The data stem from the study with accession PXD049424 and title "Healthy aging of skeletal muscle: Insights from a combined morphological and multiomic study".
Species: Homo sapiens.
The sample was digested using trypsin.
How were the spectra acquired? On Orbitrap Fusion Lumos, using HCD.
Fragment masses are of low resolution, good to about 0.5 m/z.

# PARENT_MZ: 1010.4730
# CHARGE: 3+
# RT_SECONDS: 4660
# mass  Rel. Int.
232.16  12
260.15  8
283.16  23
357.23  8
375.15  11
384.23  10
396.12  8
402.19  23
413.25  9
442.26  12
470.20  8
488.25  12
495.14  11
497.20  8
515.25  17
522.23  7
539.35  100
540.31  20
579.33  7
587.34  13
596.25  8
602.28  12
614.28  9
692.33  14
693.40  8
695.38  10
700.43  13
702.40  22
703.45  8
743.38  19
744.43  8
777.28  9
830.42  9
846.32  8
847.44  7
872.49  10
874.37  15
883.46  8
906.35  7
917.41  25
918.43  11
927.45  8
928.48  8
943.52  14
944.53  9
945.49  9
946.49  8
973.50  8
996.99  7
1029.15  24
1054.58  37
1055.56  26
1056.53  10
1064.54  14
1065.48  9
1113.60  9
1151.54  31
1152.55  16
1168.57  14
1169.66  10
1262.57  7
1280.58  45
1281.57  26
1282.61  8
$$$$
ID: none found
Neutral mass: 3028.397 Da